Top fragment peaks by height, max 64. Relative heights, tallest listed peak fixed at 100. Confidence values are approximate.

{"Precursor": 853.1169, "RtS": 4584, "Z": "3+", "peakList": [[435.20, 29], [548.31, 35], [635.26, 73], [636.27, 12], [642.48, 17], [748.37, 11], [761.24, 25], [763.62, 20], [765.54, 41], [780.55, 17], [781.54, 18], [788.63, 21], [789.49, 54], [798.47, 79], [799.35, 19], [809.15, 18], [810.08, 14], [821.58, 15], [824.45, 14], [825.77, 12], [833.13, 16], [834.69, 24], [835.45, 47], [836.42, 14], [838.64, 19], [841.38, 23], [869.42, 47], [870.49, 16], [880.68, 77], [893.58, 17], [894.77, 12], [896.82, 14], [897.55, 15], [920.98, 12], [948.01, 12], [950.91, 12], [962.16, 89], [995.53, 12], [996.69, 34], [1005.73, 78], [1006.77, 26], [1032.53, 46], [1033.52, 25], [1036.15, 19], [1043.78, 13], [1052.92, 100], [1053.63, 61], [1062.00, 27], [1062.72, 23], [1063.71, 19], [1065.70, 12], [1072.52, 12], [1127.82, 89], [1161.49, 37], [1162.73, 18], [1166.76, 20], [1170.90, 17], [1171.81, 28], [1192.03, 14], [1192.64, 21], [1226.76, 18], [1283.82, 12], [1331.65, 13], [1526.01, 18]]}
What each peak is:
435.20: y(3) +MER
548.31: y(4) +I
635.26: y(5) +S
798.47: y(6) +Y
869.42: y(7) +A
1032.53: y(8) +Y
1161.49: y(9) +E
1331.65: y(11) +GL
833.13: y(14)^2 +LGY
896.82: y(16)^2 +GA
1052.92: y(19)^2 +PTI
765.54: b(7)
893.58: b(9) +GA
1226.76: b(12) +LGY
1283.82: b(13) +G
642.48: b(13)^2
1526.01: b(15) +LE
763.62: b(15)^2
880.68: b(17)^2 +YA
962.16: b(18)^2 +Y
1005.73: b(19)^2 +S
1062.00: b(20)^2 +I
1127.82: b(21)^2 +M
1192.03: b(22)^2 +E
996.69: b(19)-H2O^2
636.27: y(5)+i
799.35: y(6)+i
870.49: y(7)+i
894.77: b(9)+i
1033.52: y(8)+i
Suggested sequence: IIINPTIGALGYGLEYAYSIMER
Probability: 0.99
Modifications: none | Theoretical neutral mass: 2556.3298 Da | Precursor error: -0.4 ppm | Intensity explained: 62% | Measured neutral mass: 2556.329 Da

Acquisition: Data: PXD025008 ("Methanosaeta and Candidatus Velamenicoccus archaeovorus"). The sample: run type: fraction series; organism: Methanosaeta and Candidatus Velamenicoccus archaeovorus (enrichment culture); material: cells; medium: methanogenic medium with limonene as carbon source; fraction: gel slice 10. The peptides come from proteins digested with trypsin. Note that the data were acquired on LTQ Orbitrap Velos with CID fragmentation. Expect fragment mass errors of up to 0.5 m/z.